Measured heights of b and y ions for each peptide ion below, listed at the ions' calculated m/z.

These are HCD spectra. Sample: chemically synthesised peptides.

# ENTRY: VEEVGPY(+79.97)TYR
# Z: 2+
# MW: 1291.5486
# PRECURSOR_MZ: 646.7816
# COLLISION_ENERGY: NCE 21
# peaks
[836.33, 100](y6) [358.16, 40](b3) [457.23, 33](b4)
[779.31, 27](y5) [229.12, 26](b2) [532.73, 22](y8++)
[935.40, 21](y7) [1064.44, 15](y8) [418.67, 13](y6++)
[514.25, 10](b5) [597.25, 8](y9++) [390.16, 5](y5++)
[468.20, 5](y7++) [439.23, 2](y3) [338.18, 1](y2)
$$$$

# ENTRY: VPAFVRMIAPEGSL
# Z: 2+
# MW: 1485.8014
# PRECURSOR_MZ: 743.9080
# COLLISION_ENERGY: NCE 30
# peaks
[502.25, 100](y5) [985.57, 95](b9) [914.53, 35](b8)
[573.29, 34](y6) [219.13, 24](y2) [1290.69, 24](y12)
[197.13, 18](b2) [132.10, 17](y1) [1211.66, 17](b11)
[1268.68, 14](b12) [1072.58, 13](y10) [1219.65, 12](y11)
[268.17, 11](b3) [415.23, 9](b4) [493.29, 9](b9++)
[694.37, 9](y13++) [973.51, 9](y9) [1387.74, 9](y13)
[606.33, 8](b11++) [276.16, 7](y3) [634.84, 7](b12++)
[801.44, 7](b7) [670.40, 6](b6) [405.20, 5](y4)
[1355.71, 5](b13) [678.36, 4](b13++) [457.77, 2](b8++)
[514.30, 2](b5) [541.81, 2](b10++) [401.23, 1](b7++)
$$$$

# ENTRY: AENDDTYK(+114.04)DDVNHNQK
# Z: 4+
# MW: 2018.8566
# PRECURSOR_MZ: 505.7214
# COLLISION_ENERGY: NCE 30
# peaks
[606.29, 100](y9++) [201.09, 96](b2) [687.82, 79](y10++)
[485.22, 62](y8++) [738.35, 59](y11++) [795.86, 59](y12++)
[853.37, 56](y13++) [640.32, 41](y5) [607.27, 37](y14+++)
[569.25, 34](y13+++) [389.21, 29](y3) [370.20, 28](y6++)
[526.27, 27](y4) [854.41, 25](y7) [427.71, 24](y7++)
[969.44, 23](y8) [458.88, 19](y10+++) [492.57, 18](y11+++)
[147.11, 16](y1) [320.66, 15](y5++) [625.26, 12](b15+++)
[263.64, 11](y4++) [404.53, 9](y9+++) [430.16, 8](b4)
[545.18, 8](b5) [646.23, 8](b6) [275.17, 7](y2)
[530.91, 6](y12+++) [650.28, 6](y15+++) [315.13, 4](b3)
[910.40, 4](y14++) [816.33, 3](b13++) [1211.58, 3](y9)
$$$$

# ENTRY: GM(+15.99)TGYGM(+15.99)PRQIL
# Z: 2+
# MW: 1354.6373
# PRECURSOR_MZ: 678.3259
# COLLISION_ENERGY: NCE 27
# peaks
[626.40, 100](y5) [830.46, 79](y7) [1151.59, 59](y10)
[1050.54, 52](y9) [205.06, 43](b2) [576.30, 31](y10++)
[993.52, 31](y8) [612.78, 25](b11++) [306.11, 23](b3)
[773.43, 14](y6) [526.20, 13](b5) [730.25, 13](b7)
[556.24, 11](b10++) [363.13, 9](b4) [245.19, 7](y2)
[497.26, 6](y8++) [1111.47, 6](b10) [983.41, 4](b9)
[525.77, 3](y9++) [529.35, 3](y4) [649.82, 3](y11++)
[132.10, 2](y1) [373.24, 2](y3) [583.22, 2](b6)
$$$$

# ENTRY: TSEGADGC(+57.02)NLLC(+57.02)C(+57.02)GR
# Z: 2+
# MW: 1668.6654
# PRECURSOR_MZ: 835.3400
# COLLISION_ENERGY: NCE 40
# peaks
[552.20, 100](y4) [665.29, 77](y5) [1109.46, 77](y9)
[392.17, 43](y3) [175.12, 41](y1) [1224.49, 38](y10)
[189.09, 37](b2) [892.41, 37](y7) [778.37, 33](y6)
[232.14, 30](y2) [375.15, 25](b4) [1352.55, 21](y12)
[1052.44, 15](y8) [648.27, 5](y11++) [1295.53, 5](y11)
$$$$

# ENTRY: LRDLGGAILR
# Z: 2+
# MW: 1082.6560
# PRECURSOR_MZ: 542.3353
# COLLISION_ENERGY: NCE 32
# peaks
[175.12, 100](y1) [699.45, 93](y7) [385.22, 67](b3)
[796.47, 62](b8) [683.38, 50](b7) [909.55, 48](b9)
[814.48, 29](y8) [586.37, 19](y6) [612.35, 11](b6)
[270.19, 7](b2) [288.20, 7](y2)
$$$$

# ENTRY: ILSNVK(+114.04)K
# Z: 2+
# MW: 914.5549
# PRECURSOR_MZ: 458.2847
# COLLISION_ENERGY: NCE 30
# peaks
[689.39, 100](y5) [802.48, 29](y6) [389.25, 23](y2)
[227.18, 21](b2) [147.11, 13](y1) [488.32, 10](y3)
[602.36, 9](y4) [401.74, 5](y6++) [314.21, 1](b3)
[345.20, 1](y5++)
$$$$